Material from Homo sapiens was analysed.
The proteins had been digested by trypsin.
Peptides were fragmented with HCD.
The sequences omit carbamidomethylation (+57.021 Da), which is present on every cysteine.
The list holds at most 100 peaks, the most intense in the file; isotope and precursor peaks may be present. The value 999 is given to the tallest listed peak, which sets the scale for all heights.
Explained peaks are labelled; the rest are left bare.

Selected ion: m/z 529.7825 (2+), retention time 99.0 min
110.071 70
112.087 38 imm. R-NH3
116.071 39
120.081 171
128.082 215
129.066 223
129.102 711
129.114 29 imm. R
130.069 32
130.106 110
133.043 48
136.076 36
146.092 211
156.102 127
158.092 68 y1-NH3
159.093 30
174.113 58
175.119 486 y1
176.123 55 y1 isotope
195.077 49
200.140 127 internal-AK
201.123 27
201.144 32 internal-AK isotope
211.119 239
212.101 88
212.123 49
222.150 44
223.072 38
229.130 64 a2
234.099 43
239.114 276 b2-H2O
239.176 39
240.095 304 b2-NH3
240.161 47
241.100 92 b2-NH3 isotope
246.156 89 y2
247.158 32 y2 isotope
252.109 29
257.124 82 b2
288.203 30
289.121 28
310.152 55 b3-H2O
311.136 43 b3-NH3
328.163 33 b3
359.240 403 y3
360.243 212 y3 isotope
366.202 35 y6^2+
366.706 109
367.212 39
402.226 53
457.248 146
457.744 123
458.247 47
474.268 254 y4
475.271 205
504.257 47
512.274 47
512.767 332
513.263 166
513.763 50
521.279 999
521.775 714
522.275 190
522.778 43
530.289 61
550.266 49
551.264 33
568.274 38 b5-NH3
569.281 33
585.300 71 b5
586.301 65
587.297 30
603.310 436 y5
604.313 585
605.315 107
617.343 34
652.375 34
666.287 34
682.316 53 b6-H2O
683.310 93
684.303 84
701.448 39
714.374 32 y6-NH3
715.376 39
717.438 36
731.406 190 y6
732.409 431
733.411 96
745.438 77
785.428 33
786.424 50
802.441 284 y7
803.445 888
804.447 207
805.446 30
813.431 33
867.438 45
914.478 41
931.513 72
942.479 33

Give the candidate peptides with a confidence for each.
QQAKEDLAR 99%

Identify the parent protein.
Keratin, type II cytoskeletal 2 epidermal (KRT2, P35908), residues 450 to 458 (other genes whose proteins hold it: 1).